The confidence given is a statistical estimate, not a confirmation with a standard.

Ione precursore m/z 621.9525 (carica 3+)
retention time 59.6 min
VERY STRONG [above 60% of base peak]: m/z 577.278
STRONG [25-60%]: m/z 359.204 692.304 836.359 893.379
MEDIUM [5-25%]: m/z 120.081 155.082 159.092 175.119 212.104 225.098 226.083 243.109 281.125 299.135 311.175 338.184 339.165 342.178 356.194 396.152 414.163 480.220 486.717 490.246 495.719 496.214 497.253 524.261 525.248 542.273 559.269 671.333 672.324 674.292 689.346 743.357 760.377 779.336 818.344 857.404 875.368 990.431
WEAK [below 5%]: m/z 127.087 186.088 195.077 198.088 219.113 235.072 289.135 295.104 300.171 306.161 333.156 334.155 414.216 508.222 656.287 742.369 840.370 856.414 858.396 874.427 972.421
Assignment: QNLWFANPGGSN[+0.9840]SMPSR 0.99
Modified residues: deamidation on N12; Monoisotopic mass: 1862.8370 Da; Explained intensity: 88%; From protein: Protein Smaug homolog 1 (SAMD4A, Q9UPU9); Position in protein: 639-655; Precursor neutral mass: 1862.836 Da
Peak annotations: y1 175.119; y3 359.204; y4 490.246; y5 577.278; y6 692.304; y7 779.336; y8 836.359; y9 893.379; y10 990.431; y10++ 495.719; b2 243.109; b3 356.194; b4 542.273; b5 689.346; b6 760.377; b7 874.427; y3-NH3 342.178; y5-H2O 559.269; y6-H2O 674.292; y8-H2O 818.344; y9-H2O 875.368; y10-H2O 972.421; y10-H2O++ 486.717; b2-H2O 225.098; b2-NH3 226.083; b3-H2O 338.184; b3-NH3 339.165; b4-H2O 524.261; b4-NH3 525.248; b5-H2O 671.333; b6-H2O 742.369; b6-NH3 743.357; b7-H2O 856.414; b7-NH3 857.404; internal PG-CO 127.087; internal PG 155.082; internal AN 186.088; internal NP 212.104; internal FA 219.113; internal PGGS 299.135; internal LW 300.171; internal WF-CO 306.161; internal FAN 333.156; internal WF 334.155; internal PGGSN[+0.9840] 414.163; internal NLW 414.216; immonium F 120.081; immonium W 159.092

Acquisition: Sample: Homo sapiens. Proteolysis: trypsin. Fragmentation: HCD.